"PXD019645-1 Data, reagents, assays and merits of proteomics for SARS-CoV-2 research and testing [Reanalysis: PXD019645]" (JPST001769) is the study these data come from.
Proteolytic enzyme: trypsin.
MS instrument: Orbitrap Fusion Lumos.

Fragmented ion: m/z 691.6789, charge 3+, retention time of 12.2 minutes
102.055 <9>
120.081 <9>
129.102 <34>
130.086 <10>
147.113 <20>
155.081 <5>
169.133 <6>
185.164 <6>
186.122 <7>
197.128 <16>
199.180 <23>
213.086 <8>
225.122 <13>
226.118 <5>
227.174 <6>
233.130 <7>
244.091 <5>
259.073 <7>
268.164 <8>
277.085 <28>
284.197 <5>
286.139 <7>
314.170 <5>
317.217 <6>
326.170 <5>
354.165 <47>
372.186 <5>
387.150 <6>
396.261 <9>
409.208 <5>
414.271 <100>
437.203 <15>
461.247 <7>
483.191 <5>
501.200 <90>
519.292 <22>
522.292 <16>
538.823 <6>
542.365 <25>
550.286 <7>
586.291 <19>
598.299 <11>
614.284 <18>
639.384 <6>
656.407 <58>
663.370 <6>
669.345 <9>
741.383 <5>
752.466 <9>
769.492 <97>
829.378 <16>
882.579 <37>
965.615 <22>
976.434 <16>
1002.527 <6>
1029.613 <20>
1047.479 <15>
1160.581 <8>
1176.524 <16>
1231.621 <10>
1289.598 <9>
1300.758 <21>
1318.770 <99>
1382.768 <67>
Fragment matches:
  461.247 y4
  598.299 y5 +H
  669.345 y6 +A
  829.378 y7 +C[+57.0215]
  976.434 y8 +F
  1047.479 y9 +A
  1176.524 y10 +E
  1289.598 y11 +L
  186.122 b2 +GK
  372.186 b4 +DA
  326.170 y6-H2O++
  102.055 Imm-E
  120.081 Imm-F
Matches:
#1 GKDAAEIVLEAFC[+57.0215]AHASQR, fairly confident, 90%
PTMs: carbamidomethylation on C13
Chemical formula: C88H141N27O29S
Calculated monoisotopic mass: 2072.0109 Da
Precursor mass error: +1.9 ppm
Cleavages seen: 10 of 18
Stretches of unproven order: G1-K2, D3-A4, A5-V8, A16-R19